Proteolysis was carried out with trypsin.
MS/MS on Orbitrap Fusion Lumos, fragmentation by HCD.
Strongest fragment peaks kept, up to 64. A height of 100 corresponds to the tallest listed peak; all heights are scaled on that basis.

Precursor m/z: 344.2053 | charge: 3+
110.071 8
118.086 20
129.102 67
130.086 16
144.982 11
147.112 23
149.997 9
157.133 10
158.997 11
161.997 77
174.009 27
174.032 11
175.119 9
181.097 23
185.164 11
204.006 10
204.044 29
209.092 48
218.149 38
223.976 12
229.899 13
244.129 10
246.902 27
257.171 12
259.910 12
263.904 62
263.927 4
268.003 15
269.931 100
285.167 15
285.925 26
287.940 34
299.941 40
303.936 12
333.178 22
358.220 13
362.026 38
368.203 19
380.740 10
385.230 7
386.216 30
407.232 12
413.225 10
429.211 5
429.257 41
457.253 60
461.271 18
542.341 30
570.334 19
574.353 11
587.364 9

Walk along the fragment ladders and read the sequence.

A precursor at m/z 344.2053 with charge 3+ means a neutral mass of 1029.594 Da.

In the y series, reading runs from the C-terminus and begins at water plus a proton (19.018):
y1 147.112: +128.094 = K
y2 218.149: +71.037 = A
y3 333.178: +115.029 = D
y4 461.271: +128.093 = K
y5 574.353: +113.082 = L/I
MH+ exceeds the last y ion by 456.25, corresponding to an unread stretch

In the b series, reading runs from the N-terminus and begins at a proton (1.007):
b(n) 285.167: +284.160 = possibly Q + R
b(n) 386.216: +101.049 = T
b(n) 457.253: +71.037 = A
b(n) 570.334: +113.081 = L/I

So far the sequence reads {284.160}TALKDAK, with masses in place of the unread parts. I and L are not distinguished.

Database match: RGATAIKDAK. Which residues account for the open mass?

Gap 284.160 -> RGA (284.160)
Calculated mass 1029.593 Da; observed 1029.594 Da.

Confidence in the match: very high
Labelled peaks: 147.112 y(1) +K | 218.149 y(2) +A | 333.178 y(3) +D | 461.271 y(4) +K | 574.353 y(5) +I | 285.167 b(3) +RGA | 386.216 b(4) +T | 457.253 b(5) +A | 570.334 b(6) +I | 407.232 b(8)++ +KD | 129.102 y(1)-H2O | 130.086 y(1)-NH3 | 368.203 b(4)-H2O | 257.171 a(3) | 358.220 a(4) | 429.257 a(5) | 542.341 a(6) | 244.129 internal ATA